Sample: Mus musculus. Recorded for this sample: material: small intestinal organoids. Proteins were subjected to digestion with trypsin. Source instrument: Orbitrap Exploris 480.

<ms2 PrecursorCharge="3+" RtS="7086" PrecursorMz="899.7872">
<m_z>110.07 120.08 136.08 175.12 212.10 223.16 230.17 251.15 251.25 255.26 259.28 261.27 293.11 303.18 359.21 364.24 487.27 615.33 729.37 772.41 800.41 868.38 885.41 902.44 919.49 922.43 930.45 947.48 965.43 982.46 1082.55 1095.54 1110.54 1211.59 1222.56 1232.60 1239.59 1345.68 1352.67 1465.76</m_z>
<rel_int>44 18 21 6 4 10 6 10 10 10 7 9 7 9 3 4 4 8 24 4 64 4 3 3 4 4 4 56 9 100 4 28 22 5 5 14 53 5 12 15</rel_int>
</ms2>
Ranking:
1. [+229.1629]-EQQNAFYEILHLPNLN[-17.0265]EEQR | very weak
2. [+229.1629]-EQQNAFYEILHLPN[-17.0265]LNEEQR | very weak
These differ only in where the modification sits.
Matched peaks, taking the likeliest candidate:
* 175.12 = y(1)
* 303.18 = y(2)
* 885.41 = y(7)
* 982.46 = y(8)
* 1095.54 = y(9)
* 1232.60 = y(10)
* 1345.68 = y(11)
* 359.21 = b(1)
* 487.27 = b(2)
* 615.33 = b(3)
* 729.37 = b(4)
* 800.41 = b(5)
* 947.48 = b(6)
* 1110.54 = b(7)
* 1239.59 = b(8)
* 1352.67 = b(9)
* 1465.76 = b(10)
* 868.38 = y(7)-17
* 965.43 = y(8)-17
* 930.45 = b(6)-17
* 1222.56 = b(8)-17
* 772.41 = a(5)
* 1082.55 = a(7)
* 1211.59 = a(8)
* 212.10 = int PN
* 223.16 = int LH-28
* 251.15 = int LH
* 293.11 = int YE
* 364.24 = int ILH
* 110.07 = imm. H
* 120.08 = imm. F
* 136.08 = imm. Y
* 230.17 = cleaved tag